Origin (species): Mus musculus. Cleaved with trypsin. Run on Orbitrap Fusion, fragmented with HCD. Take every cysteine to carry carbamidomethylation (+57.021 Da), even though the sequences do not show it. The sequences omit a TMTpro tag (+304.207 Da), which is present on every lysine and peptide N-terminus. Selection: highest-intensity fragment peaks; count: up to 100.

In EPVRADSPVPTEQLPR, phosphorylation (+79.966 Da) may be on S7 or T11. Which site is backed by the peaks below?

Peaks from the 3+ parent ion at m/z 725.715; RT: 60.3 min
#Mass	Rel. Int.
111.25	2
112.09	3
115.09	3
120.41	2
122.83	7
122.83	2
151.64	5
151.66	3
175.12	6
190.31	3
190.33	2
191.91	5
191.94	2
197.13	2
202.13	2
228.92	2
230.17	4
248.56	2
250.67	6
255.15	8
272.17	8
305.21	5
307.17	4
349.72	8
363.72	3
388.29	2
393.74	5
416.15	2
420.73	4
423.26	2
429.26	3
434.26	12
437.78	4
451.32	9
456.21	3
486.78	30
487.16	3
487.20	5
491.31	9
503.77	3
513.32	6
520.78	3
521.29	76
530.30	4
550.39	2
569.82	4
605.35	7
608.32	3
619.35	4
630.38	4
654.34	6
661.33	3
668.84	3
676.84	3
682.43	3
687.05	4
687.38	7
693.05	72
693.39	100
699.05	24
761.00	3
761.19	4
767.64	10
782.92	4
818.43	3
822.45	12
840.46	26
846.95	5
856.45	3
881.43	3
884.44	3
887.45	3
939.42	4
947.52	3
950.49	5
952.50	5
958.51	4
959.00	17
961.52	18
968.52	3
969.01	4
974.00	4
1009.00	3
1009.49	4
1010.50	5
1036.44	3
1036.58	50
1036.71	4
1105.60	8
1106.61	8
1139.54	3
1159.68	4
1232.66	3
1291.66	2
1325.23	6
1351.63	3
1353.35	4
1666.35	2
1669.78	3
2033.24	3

The ion evidence from y7++ at 420.73, y7 at 840.46 and y9 at 1036.58 matches a modified S7 and not a modification on T11. The peptide is EPVRADS(ph)PVPTEQLPR; the site is S7.

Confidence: 99%
Labelled peaks:
mz,ion
112.09,immonium R-NH3
175.12,y1
197.13,PV internal
255.15,y2-NH3
272.17,y2
305.21,tag ion
393.74,b4++
420.73,y7++
429.26,b5++
434.26,b1
456.21,PTEQ internal
486.78,b6++
513.32,y4
521.29,b7-H3PO4++
569.82,b8-H3PO4++
619.35,b9-H3PO4++
630.38,b3
693.05,p-H3PO4+++
693.39,p-H3PO4+++ isotope
782.92,b12-H3PO4++
822.45,y7-H2O
840.46,y7
846.95,b13-H3PO4++
1036.58,y9
1105.60,y10-H3PO4
1106.61,y10-H3PO4 isotope
1139.54,b7
1291.66,y12-H3PO4